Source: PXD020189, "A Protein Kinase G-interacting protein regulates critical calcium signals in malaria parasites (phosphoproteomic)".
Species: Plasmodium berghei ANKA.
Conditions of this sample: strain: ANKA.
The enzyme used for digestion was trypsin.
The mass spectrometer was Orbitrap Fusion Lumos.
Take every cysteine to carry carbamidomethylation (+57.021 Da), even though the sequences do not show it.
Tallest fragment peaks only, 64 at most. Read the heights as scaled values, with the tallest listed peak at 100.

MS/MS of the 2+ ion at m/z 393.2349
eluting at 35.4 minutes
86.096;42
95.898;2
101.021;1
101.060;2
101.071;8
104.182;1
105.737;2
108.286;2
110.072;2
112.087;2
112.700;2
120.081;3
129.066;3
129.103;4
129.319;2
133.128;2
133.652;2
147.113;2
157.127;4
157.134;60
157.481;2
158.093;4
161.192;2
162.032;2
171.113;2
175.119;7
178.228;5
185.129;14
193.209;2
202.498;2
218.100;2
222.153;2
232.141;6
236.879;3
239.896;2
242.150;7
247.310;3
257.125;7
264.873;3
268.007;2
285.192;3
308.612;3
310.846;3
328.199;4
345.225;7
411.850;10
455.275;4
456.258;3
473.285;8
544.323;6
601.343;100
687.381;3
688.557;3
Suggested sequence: ALGAQLGR
P(correct): 0.99
PTMs: none
Molecular formula: C33H60N12O10
Calculated mass: 784.4555 Da
Source protein: Dynein heavy chain, putative (PBANKA_0214000, A0A509ADV1)
Location: 2055-2062
Organism: Plasmodium berghei
Residues the ladder does not order: A1-L2
Peaks accounted for:
86.096;42 imm. L/I
95.898;2 ?
101.021;1 ?
101.060;2 ?
101.071;8 imm. Q
104.182;1 ?
105.737;2 ?
108.286;2 ?
110.072;2 ?
112.087;2 imm. R-NH3
112.700;2 ?
120.081;3 ?
129.066;3 int GA
129.103;4 ?
129.319;2 ?
133.128;2 ?
133.652;2 ?
147.113;2 ?
157.127;4 ?
157.134;60 a2
157.481;2 ?
158.093;4 y1-NH3
161.192;2 ?
162.032;2 ?
171.113;2 int LG
175.119;7 y1
178.228;5 ?
185.129;14 b2
193.209;2 ?
202.498;2 ?
218.100;2 ?
222.153;2 ?
232.141;6 y2
236.879;3 ?
239.896;2 ?
242.150;7 b3
247.310;3 ?
257.125;7 int GAQ
264.873;3 ?
268.007;2 ?
285.192;3 ?
308.612;3 ?
310.846;3 ?
328.199;4 y3-NH3
345.225;7 y3
411.850;10 ?
455.275;4 y4-H2O
456.258;3 y4-NH3
473.285;8 y4
544.323;6 y5
601.343;100 y6
687.381;3 ?
688.557;3 ?